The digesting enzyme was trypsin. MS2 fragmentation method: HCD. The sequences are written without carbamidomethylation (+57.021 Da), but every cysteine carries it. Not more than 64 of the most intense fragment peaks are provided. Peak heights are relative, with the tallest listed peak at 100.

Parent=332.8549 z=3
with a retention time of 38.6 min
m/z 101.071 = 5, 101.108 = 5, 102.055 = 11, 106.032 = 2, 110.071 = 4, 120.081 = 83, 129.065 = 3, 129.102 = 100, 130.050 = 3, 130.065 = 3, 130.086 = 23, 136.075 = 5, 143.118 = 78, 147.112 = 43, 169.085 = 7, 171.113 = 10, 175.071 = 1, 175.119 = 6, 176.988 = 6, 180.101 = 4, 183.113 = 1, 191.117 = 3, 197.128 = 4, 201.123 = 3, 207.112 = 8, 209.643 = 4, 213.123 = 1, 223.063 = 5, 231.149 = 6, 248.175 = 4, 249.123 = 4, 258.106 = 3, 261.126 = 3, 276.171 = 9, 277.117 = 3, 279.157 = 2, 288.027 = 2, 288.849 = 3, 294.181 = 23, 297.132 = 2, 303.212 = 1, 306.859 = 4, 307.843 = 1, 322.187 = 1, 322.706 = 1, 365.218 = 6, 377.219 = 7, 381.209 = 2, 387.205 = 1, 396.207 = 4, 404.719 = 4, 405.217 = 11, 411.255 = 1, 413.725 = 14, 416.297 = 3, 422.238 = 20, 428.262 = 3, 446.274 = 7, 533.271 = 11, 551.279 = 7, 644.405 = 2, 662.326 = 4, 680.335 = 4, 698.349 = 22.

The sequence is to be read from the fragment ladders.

Precursor: m/z 332.8549; charge: 3+; neutral mass: 995.543 Da.

y series from the C-terminal end, starting value H2O + H+ (19.018):
y1 147.112: +128.094 = K
y2 294.181: +147.069 = F
y3 365.218: +71.037 = A
y4 422.238: +57.020 = G
y5 551.279: +129.041 = E
y6 698.349: +147.070 = F
The last y ion falls 298.20 short of MH+, which corresponds to an unassigned stretch

b series (read from the N-terminus; start 1.007, a proton):
b2 171.113: +170.106 = tentatively A + V, or G + L/I, order unknown
b4 446.274: +275.161 = tentatively F + K, order unknown

Given the precursor mass, the b ion at 171.113 and the y ion at 698.349 break bonds that are 128.10 apart: K

Together the steps give {170.106}KFEGAFK, with each open stretch written as its mass.

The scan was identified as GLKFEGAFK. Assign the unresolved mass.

170.106 = GL (calculated 170.106)
Total: 995.544 Da calculated, 995.543 Da from the precursor.

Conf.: firm, 99%
Ion assignments:
147.112	y1
294.181	y2
365.218	y3
183.113	y3^2+
422.238	y4
551.279	y5
698.349	y6
413.725	y7^2+
171.113	b2
446.274	b4
129.102	y1-H2O
130.086	y1-NH3
276.171	y2-H2O
405.217	y4-NH3
533.271	y5-H2O
680.335	y6-H2O
404.719	y7-H2O^2+
428.262	b4-H2O
279.157	b5-H2O^2+
143.118	a2
101.071	internal GA-CO
129.065	internal GA
249.123	internal FE-CO
258.106	internal EGA
277.117	internal FE
101.108	imm(K)
102.055	imm(E)
120.081	imm(F)